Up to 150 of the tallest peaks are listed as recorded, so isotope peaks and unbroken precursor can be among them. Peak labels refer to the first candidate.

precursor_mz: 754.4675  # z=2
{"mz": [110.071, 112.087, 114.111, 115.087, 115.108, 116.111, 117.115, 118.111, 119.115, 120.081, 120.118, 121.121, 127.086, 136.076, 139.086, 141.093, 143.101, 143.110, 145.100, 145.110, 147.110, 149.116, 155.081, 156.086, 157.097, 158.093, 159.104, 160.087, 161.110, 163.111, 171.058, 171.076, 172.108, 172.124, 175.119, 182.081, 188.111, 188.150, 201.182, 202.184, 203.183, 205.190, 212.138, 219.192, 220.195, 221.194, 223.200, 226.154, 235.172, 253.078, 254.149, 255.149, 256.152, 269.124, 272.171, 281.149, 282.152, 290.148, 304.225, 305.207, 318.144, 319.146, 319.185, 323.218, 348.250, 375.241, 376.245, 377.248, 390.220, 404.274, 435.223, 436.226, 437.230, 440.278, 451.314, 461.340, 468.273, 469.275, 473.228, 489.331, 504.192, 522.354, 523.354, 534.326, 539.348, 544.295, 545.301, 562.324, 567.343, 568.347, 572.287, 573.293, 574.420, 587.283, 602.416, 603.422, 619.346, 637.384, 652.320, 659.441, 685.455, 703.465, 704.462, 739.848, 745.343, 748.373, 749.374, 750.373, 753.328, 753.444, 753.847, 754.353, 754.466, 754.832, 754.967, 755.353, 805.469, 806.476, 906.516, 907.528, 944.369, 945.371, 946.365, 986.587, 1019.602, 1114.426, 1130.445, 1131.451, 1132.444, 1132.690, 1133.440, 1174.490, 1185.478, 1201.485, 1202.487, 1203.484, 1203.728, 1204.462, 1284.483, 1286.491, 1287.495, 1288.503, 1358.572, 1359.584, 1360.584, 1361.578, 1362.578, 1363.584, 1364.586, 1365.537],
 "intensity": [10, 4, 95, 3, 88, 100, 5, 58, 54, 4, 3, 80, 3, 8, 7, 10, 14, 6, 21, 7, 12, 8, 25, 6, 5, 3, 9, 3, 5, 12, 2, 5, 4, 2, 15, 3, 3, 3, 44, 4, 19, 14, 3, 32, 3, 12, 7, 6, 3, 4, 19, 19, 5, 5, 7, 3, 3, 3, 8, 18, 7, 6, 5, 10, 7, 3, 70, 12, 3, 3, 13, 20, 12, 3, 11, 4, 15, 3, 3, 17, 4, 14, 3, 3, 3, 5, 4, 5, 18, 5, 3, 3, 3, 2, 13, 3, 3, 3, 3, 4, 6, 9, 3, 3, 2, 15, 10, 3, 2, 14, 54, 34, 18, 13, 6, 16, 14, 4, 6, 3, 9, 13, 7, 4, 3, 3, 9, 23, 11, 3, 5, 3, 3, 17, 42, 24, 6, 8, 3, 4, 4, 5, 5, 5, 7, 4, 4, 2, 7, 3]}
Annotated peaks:
y1 +K(+304.21): 451.314
y2 +A: 522.354
y3 +D: 637.384
y5 +PA: 805.469
y6 +T: 906.516
y7 +L: 1019.602
y8 +L: 1132.690
b1 +(+304.21)-A: 376.245
b2 +L: 489.331
b3 +L: 602.416
b4 +T: 703.465
b7 +PAD: 986.587
b4-H2O: 685.455
a1: 348.250
a2: 461.340
a3: 574.420
prec^2+: 754.466
tag reporter: 114.111
tag reporter: 115.108
tag reporter: 116.111
tag reporter: 117.115
tag reporter: 118.111
tag reporter: 119.115
tag reporter: 120.118
tag reporter: 121.121
b1 isotope: 377.248
y2 isotope: 523.354
b3 isotope: 603.422
b4 isotope: 704.462
prec^2+ isotope: 754.967
y5 isotope: 806.476
Matches:
- (+304.21)-ALLTPADAK(+304.21)	0.99
Modifications: an iTRAQ 8-plex tag on the N-terminus and an iTRAQ 8-plex tag on K9 | Precursor error: -1.8 ppm | Intensity explained: 41% | Source protein: RNA-editing deaminase 1 (C7M84_015249, A0A423SR77) | Position in protein: 310-318 | Measured neutral mass: 1506.920 Da

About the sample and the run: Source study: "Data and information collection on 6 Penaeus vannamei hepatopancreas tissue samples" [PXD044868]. The sample was prepared from Penaeus vannamei. Experimental condition: material: hepatopancreas; treatment: white spot syndrome virus infection; time: 12 h post infection. Digestion: trypsin. The experiment used Q Exactive HF as its mass spectrometer.